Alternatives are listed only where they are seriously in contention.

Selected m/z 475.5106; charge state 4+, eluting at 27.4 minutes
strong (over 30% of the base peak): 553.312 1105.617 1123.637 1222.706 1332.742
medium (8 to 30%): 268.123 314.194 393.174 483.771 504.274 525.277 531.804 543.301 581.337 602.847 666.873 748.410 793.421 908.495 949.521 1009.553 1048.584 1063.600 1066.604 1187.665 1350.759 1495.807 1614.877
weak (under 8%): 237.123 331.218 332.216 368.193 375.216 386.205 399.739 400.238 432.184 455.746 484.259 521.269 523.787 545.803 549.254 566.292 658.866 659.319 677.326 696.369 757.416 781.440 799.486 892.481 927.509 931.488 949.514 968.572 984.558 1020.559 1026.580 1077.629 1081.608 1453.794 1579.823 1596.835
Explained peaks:
1123.637: y9
1105.617: y9-H2O
553.312: y9-H2O 2+
1222.706: y10
1332.742: y11-H2O
1495.807: y12-H2O
666.873: y11-H2O 2+
1350.759: y11
543.301: y4
314.194: y2-NH3
1009.553: y8-NH3
748.410: y12-H2O 2+
602.847: y10-H2O 2+
1614.877: y13
1026.580: y8
677.326: b7
927.509: y7
375.216: y9 3+
1453.794: b14
386.205: b5
331.218: y2
781.440: y6-NH3
368.193: b5-H2O
659.319: b7-H2O
455.746: y7-NH3 2+
757.416: y12 2+
399.739: y6 2+
Peptide: VGGATYQVPVEVRPDRR
Probability correct: 99%
Other possibilities: none found
Mass error: +0.6 ppm | Backbone bonds with an ion: 11 of 16 | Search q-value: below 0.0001 | Source protein: Small ribosomal subunit protein uS7 (rpsG, B8H415) | Residues: 81-97 | Species: Caulobacter vibrioides

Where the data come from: The sample was prepared from Caulobacter vibrioides NA1000. The sample: strain: NA1000; material: whole cells. Enzymatic digestion was performed using trypsin. The instrument was timsTOF Pro.